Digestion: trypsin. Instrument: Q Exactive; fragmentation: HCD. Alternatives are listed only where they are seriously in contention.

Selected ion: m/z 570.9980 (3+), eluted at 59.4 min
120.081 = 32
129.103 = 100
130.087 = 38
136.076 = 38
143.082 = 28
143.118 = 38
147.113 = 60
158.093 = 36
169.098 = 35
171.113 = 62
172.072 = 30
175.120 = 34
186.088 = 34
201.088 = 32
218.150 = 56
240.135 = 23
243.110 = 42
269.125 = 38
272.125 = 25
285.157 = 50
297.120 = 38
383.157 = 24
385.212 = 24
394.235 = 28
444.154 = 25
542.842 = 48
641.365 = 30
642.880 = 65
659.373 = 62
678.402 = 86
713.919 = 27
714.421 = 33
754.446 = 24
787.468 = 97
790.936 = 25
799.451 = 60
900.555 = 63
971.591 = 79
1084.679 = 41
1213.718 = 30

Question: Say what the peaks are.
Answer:
y1	147.113
y2	218.150
y6	659.373
y7	787.468
y7++	394.235
y8	900.555
y9	971.591
y10	1084.679
y10++	542.842
y11	1213.718
y12++	642.880
y13++	678.402
y14++	713.919
y16++	799.451
b2	171.113
b3	285.157
y1-H2O	129.103
y1-NH3	130.087
y6-H2O	641.365
y16-NH3++	790.936
a2	143.118
int AA	143.082
int NA-CO	158.093
int GN	172.072
int NA	186.088
int AE	201.088
int GNA	243.110
int AAE	272.125
int AAEL	385.212
y14++ iso1	714.421

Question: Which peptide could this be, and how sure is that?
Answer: LGNAAAELAIKEQALAK
P(correct): 99%

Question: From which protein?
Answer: Myosin phosphatase Rho-interacting protein (Q8C8T6, Mus musculus), residues 751 to 767; number of other genes with the same peptide: 1.